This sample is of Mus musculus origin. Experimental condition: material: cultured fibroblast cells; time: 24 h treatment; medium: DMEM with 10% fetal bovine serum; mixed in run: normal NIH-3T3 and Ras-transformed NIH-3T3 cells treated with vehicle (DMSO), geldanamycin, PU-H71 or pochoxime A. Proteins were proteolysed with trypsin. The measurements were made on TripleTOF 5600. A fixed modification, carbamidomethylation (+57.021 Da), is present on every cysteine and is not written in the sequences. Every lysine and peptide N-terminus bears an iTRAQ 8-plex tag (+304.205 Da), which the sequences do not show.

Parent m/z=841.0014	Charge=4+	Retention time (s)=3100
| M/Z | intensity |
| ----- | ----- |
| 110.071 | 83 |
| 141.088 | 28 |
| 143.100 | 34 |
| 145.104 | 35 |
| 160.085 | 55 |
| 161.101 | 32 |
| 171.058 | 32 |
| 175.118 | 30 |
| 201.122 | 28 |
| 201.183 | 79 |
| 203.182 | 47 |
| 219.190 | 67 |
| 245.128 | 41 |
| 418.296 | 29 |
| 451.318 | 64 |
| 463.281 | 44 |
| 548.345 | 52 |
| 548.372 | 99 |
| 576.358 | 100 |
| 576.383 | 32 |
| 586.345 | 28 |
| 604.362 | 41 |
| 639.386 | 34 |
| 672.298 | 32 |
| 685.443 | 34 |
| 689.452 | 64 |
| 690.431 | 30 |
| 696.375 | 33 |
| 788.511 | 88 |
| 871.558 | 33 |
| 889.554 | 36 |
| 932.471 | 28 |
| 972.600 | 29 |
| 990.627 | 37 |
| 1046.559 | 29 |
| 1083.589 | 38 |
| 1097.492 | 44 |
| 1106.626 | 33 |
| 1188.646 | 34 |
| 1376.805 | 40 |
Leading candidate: TGIIVTTSEAVLLQLVADKDHPK
Confidence: probable, 90%
Mods: only the fixed ones
Molecular formula: C130[13C]21H258N37[15N]3O44
Calculated monoisotopic mass: 3359.9796 Da
Explained intensity: 44%
Fragment ions:
| m/z | ion |
|---|---|
| 110.07 | H immonium |
| 201.12 | int VT |
| 451.32 | y1 |
| 463.28 | b2 |
| 548.37 | y2 |
| 576.36 | b3 |
| 685.44 | y3 |
| 689.45 | b4 |
| 788.51 | b5 |
| 871.56 | b6-H2O |
| 889.55 | b6 |
| 972.60 | b7-H2O |
| 990.63 | b7 |
| 1376.81 | b11 |